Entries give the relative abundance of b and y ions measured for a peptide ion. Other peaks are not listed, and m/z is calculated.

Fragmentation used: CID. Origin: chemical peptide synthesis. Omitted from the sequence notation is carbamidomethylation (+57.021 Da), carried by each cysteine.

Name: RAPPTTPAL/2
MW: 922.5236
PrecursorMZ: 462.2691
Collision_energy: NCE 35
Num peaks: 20
132.102 1 y1
203.139 1 y2
211.629 1 b4++
228.146 5 b2
262.153 1 b5++
300.192 93 y3
312.677 1 b6++
325.198 1 b3
361.203 11 b7++
396.722 42 b8++
401.239 5 y4
422.251 1 b4
502.287 1 y5
523.299 5 b5
599.340 1 y6
624.346 100 b6
696.393 6 y7
721.399 1 b7
767.430 1 y8
792.436 11 b8

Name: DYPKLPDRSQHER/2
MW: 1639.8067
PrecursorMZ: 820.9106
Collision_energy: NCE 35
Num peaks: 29
279.098 23 b2
304.162 1 y2
376.150 1 b3
415.208 1 b7++
441.220 2 y3
464.223 2 y7++
493.259 1 b8++
504.245 3 b4
569.279 49 y4
569.292 49 y9++
617.329 100 b5
633.339 3 y10++
656.311 6 y5
669.333 6 b11++
681.865 73 y11++
714.382 9 b6
763.397 59 y12++
812.412 35 y6
829.409 3 b7
927.439 6 y7
985.510 4 b8
1024.492 4 y8
1072.542 19 b9
1137.576 25 y9
1200.601 2 b10
1265.671 1 y10
1337.660 1 b11
1362.724 9 y11
1466.702 2 b12

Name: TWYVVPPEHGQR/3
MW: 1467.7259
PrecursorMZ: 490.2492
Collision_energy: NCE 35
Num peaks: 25
152.092 1 y2++
175.119 1 y1
249.133 1 y4++
288.134 19 b2
303.178 1 y2
313.654 1 y5++
360.199 1 y3
362.180 1 y6++
410.707 22 y7++
451.198 4 b3
460.241 7 y8++
497.258 1 y4
509.775 5 y9++
550.266 2 b4
555.274 1 b9++
591.307 100 y10++
626.300 1 y5
647.814 1 b11++
649.334 1 b5
684.346 1 y11++
723.353 1 y6
746.387 1 b6
820.406 3 y7
843.440 1 b7
919.474 1 y8